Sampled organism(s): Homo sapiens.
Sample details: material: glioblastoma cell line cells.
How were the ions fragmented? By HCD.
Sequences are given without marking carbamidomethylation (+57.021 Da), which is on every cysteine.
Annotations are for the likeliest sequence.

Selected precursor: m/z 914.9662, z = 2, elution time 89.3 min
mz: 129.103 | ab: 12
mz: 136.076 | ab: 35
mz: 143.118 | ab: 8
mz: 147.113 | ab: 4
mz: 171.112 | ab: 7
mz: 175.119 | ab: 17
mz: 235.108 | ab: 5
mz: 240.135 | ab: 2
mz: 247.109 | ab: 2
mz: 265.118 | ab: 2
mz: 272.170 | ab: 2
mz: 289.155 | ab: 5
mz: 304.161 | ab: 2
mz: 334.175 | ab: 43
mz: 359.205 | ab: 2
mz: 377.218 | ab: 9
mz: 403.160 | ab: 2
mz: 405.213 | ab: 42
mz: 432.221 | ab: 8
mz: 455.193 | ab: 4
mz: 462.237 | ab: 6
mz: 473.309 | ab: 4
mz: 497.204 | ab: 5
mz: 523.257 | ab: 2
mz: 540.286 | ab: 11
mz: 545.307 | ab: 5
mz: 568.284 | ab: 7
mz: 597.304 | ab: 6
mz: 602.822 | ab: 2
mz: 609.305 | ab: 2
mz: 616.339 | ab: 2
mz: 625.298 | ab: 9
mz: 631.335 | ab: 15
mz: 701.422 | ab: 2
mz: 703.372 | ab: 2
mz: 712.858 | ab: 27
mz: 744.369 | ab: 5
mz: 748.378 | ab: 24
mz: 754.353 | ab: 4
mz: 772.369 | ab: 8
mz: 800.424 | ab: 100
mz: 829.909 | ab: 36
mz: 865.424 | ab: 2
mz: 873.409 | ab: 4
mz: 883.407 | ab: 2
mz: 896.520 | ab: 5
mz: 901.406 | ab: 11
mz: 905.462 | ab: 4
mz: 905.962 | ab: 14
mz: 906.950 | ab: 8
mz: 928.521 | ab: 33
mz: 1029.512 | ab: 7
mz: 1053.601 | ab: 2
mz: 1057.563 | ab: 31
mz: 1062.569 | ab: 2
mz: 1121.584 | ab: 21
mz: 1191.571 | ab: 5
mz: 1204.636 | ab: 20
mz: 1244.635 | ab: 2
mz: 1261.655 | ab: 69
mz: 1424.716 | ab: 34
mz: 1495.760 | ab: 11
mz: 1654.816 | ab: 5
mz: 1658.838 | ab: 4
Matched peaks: 175.12 [y1 +R] | 304.16 [y2 +Q[Deamidated]] | 432.22 [y3 +Q] | 545.31 [y4 +I] | 616.34 [y5 +A] | 703.37 [y6 +S] | 800.42 [y7 +P] | 928.52 [y8 +K] | 1057.56 [y9 +E] | 1204.64 [y10 +F] | 602.82 [y10++] | 1261.66 [y11 +G] | 631.34 [y11++] | 1424.72 [y12 +Y] | 712.86 [y12++] | 1495.76 [y13 +A] | 748.38 [y13++] | 1658.84 [y14 +Y] | 829.91 [y14++] | 171.11 [b2 +GI] | 334.18 [b3 +Y] | 405.21 [b4 +A] | 568.28 [b5 +Y] | 625.30 [b6 +G] | 772.37 [b7 +F] | 901.41 [b8 +E] | 1029.51 [b9 +K] | 1654.82 [b15] | 1244.64 [y11-NH3] | 754.35 [b7-H2O] | 883.41 [b8-H2O] | 143.12 [a2] | 377.22 [a4] | 597.30 [a6] | 744.37 [a7] | 873.41 [a8] | 905.96 [prec-H2O++] | 235.11 [internal-YA] | 455.19 [internal-YAYG] | 462.24 [internal-GFEK] | 497.20 [internal-YGFE] | 136.08 [Y immonium]
Proposed peptide: GIYAYGFEKPSAIQQ[Deamidated]R
Chance of being right: 0.95
Modified residues: deamidation on Q15
Calculated monoisotopic mass: 1827.9155 Da
Matched intensity: 87%
Cleavages seen: 14 of 15
Measured neutral mass: 1827.918 Da